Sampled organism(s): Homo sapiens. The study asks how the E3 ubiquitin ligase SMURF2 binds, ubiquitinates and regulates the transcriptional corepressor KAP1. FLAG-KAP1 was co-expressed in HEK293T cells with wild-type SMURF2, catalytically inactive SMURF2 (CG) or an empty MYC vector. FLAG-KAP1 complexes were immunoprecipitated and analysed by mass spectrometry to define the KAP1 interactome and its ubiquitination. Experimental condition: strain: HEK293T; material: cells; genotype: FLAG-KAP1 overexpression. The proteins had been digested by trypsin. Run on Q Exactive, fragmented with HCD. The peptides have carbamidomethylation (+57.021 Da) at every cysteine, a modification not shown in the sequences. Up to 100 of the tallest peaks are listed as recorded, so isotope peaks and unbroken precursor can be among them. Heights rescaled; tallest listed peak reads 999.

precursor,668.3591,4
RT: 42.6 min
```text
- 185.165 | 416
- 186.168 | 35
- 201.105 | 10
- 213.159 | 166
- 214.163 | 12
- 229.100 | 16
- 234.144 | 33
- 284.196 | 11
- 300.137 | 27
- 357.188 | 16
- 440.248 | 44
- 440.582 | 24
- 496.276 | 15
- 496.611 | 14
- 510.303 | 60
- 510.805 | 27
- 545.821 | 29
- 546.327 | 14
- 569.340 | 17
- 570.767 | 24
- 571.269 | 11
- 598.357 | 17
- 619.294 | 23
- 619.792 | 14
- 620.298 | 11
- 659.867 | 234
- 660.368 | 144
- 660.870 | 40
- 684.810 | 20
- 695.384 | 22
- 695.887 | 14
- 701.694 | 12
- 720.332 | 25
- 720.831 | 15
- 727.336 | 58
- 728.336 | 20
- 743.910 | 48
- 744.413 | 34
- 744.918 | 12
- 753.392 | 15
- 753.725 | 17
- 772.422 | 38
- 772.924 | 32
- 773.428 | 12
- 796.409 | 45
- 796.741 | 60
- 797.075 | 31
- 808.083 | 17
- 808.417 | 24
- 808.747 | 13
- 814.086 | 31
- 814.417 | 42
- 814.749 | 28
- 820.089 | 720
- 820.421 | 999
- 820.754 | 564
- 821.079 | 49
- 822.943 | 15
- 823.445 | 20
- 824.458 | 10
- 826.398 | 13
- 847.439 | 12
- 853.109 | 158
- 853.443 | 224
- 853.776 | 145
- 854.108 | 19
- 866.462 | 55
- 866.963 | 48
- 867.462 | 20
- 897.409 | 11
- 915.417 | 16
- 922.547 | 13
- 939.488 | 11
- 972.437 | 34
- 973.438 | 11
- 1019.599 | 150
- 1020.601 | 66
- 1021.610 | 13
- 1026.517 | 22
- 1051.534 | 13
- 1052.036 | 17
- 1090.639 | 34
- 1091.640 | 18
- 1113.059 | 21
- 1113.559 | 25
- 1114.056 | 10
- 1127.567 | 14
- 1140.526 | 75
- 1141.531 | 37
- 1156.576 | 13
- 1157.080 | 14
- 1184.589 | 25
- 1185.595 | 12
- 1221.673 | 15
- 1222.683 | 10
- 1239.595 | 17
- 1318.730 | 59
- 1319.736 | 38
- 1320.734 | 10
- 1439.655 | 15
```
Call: IVAERPGTN[Deamidated]STGPAPMAPPRAPGPLSK (0.95)
Calculated monoisotopic mass: 2669.3959 Da
Share of listed intensity explained: 88%
Bond coverage: 17 of 26
Source protein: Transcription intermediary factor 1-beta (TRIM28, Q13263)
Observed mass: 2669.407 Da
Fragment ions: 234.14 = y2; 598.36 = y6; 922.55 = y9; 1019.60 = y10; 510.30 = y10(2+); 1090.64 = y11; 545.82 = y11(2+); 1221.67 = y12; 1318.73 = y13; 659.87 = y13(2+); 440.25 = y13(3+); 695.38 = y14(2+); 743.91 = y15(2+); 496.28 = y15(3+); 772.42 = y16(2+); 822.94 = y17(2+); 866.46 = y18(2+); 1051.53 = y22(2+); 753.39 = y23(3+); 796.41 = y24(3+); 820.09 = y25(3+); 853.11 = y26(3+); 213.16 = b2; 284.20 = b3; 569.34 = b5; 939.49 = b9; 1026.52 = b10; 1127.57 = b11; 1184.59 = b12; 826.40 = b17(2+); 185.17 = a2; 201.11 = int(PM-CO); 229.10 = int(PM); 300.14 = int(APM); 357.19 = int(AER); 186.17 = a2 M+1; 214.16 = b2 M+1; 440.58 = y13(3+) M+1; 496.61 = y15(3+) M+1; 510.81 = y10(2+) M+1; 546.33 = y11(2+) M+1; 660.37 = y13(2+) M+1; 660.87 = y13(2+) M+2; 695.89 = y14(2+) M+1; 744.41 = y15(2+) M+1; 744.92 = y15(2+) M+2; 753.73 = y23(3+) M+1; 772.92 = y16(2+) M+1; 773.43 = y16(2+) M+2; 796.74 = y24(3+) M+1; 797.08 = y24(3+) M+2; 820.42 = y25(3+) M+1; 820.75 = y25(3+) M+2; 823.45 = y17(2+) M+1; 853.44 = y26(3+) M+1; 853.78 = y26(3+) M+2; 854.11 = y26(3+) M+3; 866.96 = y18(2+) M+1; 867.46 = y18(2+) M+2; 1020.60 = y10 M+1; 1021.61 = y10 M+2; 1052.04 = y22(2+) M+1; 1091.64 = y11 M+1; 1185.60 = b12 M+1; 1222.68 = y12 M+1; 1319.74 = y13 M+1; 1320.73 = y13 M+2